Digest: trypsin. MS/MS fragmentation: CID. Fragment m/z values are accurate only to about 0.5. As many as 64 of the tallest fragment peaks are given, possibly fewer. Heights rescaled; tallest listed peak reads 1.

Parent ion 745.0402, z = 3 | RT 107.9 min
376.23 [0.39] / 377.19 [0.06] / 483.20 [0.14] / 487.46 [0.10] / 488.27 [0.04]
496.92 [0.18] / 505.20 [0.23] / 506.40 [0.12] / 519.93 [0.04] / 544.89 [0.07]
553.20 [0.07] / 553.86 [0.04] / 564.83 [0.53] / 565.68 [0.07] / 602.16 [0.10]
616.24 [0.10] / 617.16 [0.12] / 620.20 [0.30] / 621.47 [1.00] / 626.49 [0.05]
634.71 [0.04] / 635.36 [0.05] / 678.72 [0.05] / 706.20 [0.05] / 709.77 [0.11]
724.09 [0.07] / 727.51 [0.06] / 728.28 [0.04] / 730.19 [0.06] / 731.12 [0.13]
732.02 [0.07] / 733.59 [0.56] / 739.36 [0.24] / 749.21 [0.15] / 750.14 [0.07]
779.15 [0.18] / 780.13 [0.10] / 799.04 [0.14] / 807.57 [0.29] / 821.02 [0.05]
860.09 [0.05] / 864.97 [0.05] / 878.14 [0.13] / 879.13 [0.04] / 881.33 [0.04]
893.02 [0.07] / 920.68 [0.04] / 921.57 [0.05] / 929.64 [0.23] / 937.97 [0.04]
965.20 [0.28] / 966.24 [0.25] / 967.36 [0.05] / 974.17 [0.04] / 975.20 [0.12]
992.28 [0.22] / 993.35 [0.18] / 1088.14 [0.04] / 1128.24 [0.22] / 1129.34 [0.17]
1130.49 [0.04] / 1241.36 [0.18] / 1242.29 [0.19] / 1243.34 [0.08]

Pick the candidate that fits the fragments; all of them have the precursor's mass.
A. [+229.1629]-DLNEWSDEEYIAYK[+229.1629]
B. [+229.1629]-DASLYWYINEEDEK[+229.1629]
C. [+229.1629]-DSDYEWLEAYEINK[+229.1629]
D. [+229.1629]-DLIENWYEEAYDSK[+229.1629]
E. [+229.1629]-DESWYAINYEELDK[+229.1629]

The answer is B.

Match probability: 99%
Fragment matches: 621.47 -> b8 2+, 733.59 -> b10-H2O 2+, 564.83 -> b7 2+, 376.23 -> y1, 620.20 -> y3, 807.57 -> b11 2+, 965.20 -> b6, 505.20 -> y2, 929.64 -> b13 2+, 992.28 -> y6, 1128.24 -> b7, 779.15 -> b5, 1241.36 -> b8, 1129.34 -> b7 isotope, 749.21 -> y4, 483.20 -> b6 2+, 731.12 -> y4-H2O, 878.14 -> y5, 975.20 -> y6-NH3, 616.24 -> b4, 780.13 -> b5 isotope, 602.16 -> y3-H2O, 732.02 -> y4-H2O isotope, 553.20 -> y7 2+, 750.14 -> y4 isotope, 377.19 -> y1 isotope, 634.71 -> y8 2+, 879.13 -> y5 isotope, 974.17 -> y6-H2O